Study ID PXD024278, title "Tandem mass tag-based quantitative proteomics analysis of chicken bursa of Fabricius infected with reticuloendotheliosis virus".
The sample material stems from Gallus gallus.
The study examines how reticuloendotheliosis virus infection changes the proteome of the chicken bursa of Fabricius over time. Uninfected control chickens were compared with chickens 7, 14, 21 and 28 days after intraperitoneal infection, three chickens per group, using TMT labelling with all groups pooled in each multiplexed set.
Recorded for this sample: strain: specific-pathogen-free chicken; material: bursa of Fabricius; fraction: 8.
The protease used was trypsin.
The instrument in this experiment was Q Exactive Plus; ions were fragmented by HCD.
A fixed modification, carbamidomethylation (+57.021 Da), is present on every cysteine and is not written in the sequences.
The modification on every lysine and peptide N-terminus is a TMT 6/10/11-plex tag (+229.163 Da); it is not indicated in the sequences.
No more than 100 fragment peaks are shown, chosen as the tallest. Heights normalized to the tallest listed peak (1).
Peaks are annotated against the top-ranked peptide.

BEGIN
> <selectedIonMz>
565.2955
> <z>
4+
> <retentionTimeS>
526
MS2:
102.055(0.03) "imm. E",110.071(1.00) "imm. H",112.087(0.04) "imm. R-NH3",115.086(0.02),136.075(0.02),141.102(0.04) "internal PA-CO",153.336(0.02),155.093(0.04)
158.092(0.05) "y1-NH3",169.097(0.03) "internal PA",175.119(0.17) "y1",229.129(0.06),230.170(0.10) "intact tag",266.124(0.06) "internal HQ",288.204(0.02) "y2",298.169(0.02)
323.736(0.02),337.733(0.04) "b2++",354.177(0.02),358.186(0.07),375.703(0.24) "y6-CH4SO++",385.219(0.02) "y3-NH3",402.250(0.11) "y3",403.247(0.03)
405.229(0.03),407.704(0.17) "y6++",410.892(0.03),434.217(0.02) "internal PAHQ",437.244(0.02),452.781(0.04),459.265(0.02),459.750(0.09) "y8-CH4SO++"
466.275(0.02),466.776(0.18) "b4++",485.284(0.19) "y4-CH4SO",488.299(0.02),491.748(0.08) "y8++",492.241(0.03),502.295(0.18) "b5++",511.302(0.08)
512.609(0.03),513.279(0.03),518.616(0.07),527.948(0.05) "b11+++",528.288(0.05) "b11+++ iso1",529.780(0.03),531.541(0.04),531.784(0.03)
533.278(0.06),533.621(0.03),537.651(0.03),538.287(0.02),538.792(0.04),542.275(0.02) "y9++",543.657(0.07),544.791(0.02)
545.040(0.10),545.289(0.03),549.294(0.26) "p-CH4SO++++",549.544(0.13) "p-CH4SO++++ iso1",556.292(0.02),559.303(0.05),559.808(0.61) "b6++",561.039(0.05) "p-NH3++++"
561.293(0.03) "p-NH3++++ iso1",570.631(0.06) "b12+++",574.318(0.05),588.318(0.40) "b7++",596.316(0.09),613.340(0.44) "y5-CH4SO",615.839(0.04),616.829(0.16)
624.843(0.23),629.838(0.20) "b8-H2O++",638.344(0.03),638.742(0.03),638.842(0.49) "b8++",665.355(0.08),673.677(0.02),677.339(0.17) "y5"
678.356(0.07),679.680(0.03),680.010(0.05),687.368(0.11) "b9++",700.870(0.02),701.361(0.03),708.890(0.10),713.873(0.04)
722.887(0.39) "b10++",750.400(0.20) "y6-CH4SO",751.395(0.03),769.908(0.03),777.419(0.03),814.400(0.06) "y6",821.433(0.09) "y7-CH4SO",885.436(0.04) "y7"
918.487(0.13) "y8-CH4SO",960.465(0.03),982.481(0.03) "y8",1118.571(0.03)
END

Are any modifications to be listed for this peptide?
Yes. To report: deamidation on N6 and oxidation on M13.

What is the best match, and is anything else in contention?
SKEEAN(deam)GTPAHQM(ox)NLR
Confidence: secure, 98%

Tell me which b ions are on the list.
b2, b4, b5, b6, b7, b8, b9, b10, b11 and b12.

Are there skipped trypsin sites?
Yes: after K2 (1 in all).

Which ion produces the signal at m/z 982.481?
m/z 982.481 is y8: the last 8 residues (PAHQMNLR), charge 1+.

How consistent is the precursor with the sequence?
Using the theoretical m/z of 565.2954, one obtains an error of +0.1 ppm.